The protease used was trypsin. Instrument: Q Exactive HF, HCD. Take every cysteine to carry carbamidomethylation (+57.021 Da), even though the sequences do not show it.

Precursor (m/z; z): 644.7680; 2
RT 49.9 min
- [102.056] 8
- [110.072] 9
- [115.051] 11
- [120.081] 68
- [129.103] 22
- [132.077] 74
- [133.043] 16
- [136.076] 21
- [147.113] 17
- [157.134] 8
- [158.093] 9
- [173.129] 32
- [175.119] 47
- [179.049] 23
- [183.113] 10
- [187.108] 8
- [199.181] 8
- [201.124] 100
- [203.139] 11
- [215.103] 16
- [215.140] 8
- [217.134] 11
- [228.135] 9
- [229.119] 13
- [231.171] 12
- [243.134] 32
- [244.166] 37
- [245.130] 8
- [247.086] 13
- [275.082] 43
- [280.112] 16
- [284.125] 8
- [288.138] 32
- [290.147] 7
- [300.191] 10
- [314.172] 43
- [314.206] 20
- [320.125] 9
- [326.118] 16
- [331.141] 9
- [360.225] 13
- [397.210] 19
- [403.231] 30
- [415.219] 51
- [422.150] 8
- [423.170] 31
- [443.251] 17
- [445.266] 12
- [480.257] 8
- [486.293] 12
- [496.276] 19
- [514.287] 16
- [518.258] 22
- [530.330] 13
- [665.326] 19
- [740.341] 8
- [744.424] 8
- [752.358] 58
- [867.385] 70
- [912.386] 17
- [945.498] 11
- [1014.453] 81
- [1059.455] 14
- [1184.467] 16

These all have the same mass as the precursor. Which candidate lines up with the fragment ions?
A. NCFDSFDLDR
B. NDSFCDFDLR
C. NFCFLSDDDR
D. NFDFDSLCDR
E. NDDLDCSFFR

The answer is NCFDSFDLDR, option A. Matched b and y ions by option: 10 for A, 4 for B, 4 for C, 3 for D and 2 for E.

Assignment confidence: very high, 99%
Peak assignments: 1014.453 is y8; 867.385 is y7; 120.081 is immonium F; 752.358 is y6; 175.119 is y1; 275.082 is b2; 403.231 is y3; 518.258 is y4; 665.326 is y5; 133.043 is immonium C(cam); 247.086 is a2; 158.093 is y1-NH3; 422.150 is b3; 290.147 is y2